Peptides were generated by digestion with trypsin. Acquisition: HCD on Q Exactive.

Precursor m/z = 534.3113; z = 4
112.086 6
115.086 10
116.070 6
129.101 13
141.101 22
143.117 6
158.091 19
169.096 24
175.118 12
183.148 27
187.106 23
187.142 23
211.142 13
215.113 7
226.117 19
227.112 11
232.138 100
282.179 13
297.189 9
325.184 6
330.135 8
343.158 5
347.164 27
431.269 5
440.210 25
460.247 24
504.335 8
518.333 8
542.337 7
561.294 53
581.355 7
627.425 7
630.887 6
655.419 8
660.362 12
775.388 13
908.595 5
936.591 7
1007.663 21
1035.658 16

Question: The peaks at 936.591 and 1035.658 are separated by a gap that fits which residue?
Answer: Observed difference: 99.067. Matching residue: valine (V). Residue mass: 99.068.

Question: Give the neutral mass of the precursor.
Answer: In daltons, 2133.216, from (m/z − 1.00728) × 4.

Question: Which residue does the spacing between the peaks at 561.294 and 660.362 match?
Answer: Peak-to-peak difference 99.068; matches valine (V), residue mass 99.068.

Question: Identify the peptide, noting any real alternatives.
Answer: SRIGKLPIAVPAGVDVTIDGR 0.99

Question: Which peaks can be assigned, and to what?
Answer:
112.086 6 R-NH3 immonium
115.086 10 unknown
116.070 6 unknown
129.101 13 unknown
141.101 22 int. PA-CO
143.117 6 unknown
158.091 19 y1-NH3
169.096 24 int. PA
175.118 12 y1
183.148 27 int. LP-CO
187.106 23 unknown
187.142 23 unknown
211.142 13 int. LP
215.113 7 y2-NH3
226.117 19 int. PAG
227.112 11 b2-NH3
232.138 100 y2
282.179 13 int. PIA
297.189 9 unknown
325.184 6 int. VPAG
330.135 8 y3-NH3
343.158 5 int. AGVD
347.164 27 y3
431.269 5 unknown
440.210 25 int. PAGVD
460.247 24 y4
504.335 8 unknown
518.333 8 b10^2+
542.337 7 b5
561.294 53 y5
581.355 7 unknown
627.425 7 a6
630.887 6 b13^2+
655.419 8 b6
660.362 12 y6
775.388 13 y7
908.595 5 a9
936.591 7 b9
1007.663 21 a10
1035.658 16 b10